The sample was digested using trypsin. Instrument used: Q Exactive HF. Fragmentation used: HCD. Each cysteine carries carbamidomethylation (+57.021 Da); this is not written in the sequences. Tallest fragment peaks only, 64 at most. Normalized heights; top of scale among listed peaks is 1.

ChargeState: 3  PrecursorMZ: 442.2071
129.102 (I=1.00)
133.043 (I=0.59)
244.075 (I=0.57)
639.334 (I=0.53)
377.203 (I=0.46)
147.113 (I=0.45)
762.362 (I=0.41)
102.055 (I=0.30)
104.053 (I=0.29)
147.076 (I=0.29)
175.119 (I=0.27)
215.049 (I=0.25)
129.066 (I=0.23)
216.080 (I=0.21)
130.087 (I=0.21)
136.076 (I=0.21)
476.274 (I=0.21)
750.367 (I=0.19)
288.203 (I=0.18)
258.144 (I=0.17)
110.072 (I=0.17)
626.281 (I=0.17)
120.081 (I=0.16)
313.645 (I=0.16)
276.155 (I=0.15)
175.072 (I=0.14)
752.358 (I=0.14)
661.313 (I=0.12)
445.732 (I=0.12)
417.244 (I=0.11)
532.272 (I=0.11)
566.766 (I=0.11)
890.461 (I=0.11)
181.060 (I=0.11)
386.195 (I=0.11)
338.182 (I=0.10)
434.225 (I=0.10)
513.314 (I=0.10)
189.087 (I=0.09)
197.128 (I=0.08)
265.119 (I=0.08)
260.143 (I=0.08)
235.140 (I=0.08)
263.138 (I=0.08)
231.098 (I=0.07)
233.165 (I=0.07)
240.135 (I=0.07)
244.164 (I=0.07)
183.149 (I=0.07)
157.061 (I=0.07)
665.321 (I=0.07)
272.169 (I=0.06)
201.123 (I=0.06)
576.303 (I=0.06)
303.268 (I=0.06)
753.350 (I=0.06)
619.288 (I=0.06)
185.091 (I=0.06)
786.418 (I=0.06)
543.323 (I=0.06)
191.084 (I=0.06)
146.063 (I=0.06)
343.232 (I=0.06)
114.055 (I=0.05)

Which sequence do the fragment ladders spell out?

Precursor: m/z 442.2071; charge: 3+; neutral mass: 1323.599 Da.

y-ion series, C-terminus onward, starting at 19.018 (water plus a proton):
y1 175.119: +156.101 = R
y2 288.203: +113.084 = L/I
y3 417.244: +129.041 = E
y4 532.272: +115.028 = D
y5 661.313: +129.041 = E
y6 762.362: +101.049 = T
y7 890.461: +128.099 = K
From: last y ion; to: whole peptide (MH+); difference: 434.15 = a gap of unknown composition

Combined: <gap 434.15>KTEDELR. These steps give only the mass of each gap. Leu and Ile weigh the same, so both are written L.

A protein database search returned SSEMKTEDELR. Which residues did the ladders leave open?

434.15 Da is SSEM, whose residues add up to 434.147.
Its calculated mass is 1323.598 Da, and the precursor gives 1323.599.

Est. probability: 99%
Explained peaks: 175.119 y1, 288.203 y2, 417.244 y3, 532.272 y4, 661.313 y5, 762.362 y6, 890.461 y7, 445.732 y7++, 619.288 y10++, 175.072 b2, 566.766 y9-H2O++, 157.061 b2-H2O, 147.076 a2, 102.055 Imm-E, 104.053 Imm-M